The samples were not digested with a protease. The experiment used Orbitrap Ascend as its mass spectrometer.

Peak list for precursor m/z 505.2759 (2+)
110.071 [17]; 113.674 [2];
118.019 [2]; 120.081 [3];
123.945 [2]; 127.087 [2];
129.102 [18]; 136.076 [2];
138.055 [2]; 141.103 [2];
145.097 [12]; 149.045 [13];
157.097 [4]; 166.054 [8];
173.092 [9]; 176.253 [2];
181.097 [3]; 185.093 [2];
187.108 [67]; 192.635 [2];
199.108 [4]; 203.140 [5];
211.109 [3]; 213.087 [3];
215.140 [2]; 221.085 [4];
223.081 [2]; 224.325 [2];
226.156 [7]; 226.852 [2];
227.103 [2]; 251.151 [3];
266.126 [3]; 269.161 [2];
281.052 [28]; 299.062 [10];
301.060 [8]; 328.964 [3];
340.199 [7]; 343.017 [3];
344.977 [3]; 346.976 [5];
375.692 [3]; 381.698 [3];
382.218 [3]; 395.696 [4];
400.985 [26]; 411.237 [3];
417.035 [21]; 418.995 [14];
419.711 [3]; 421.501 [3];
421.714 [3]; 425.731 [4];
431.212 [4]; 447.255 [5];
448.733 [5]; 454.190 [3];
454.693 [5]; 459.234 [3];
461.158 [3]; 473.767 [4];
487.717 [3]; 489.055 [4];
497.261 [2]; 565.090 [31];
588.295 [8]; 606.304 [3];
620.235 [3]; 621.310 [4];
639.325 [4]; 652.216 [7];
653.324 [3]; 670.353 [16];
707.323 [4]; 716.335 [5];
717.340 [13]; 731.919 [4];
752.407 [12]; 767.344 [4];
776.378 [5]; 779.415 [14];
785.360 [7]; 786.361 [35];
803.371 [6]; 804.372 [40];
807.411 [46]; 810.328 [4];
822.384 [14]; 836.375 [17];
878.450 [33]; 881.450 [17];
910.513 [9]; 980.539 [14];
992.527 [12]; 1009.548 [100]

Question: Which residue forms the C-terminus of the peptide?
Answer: L/I = leucine or isoleucine.

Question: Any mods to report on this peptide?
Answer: No, none to report.

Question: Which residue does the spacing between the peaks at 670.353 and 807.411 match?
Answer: The interval measures 137.058 and matches histidine (H), residue mass 137.059.

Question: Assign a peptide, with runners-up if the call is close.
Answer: KEINNAHAI
P(correct): 99%

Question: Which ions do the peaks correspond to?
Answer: [(110.071, "Imm-H"), (203.140, "y2"), (340.199, "y3"), (395.696, "b7-NH3²⁺"), (411.237, "y4"), (431.212, "b8-NH3²⁺"), (639.325, "y6"), (653.324, "b6-NH3"), (670.353, "b6"), (752.407, "y7"), (779.415, "a7"), (807.411, "b7"), (878.450, "b8"), (881.450, "y8"), (1009.548, "precursor")]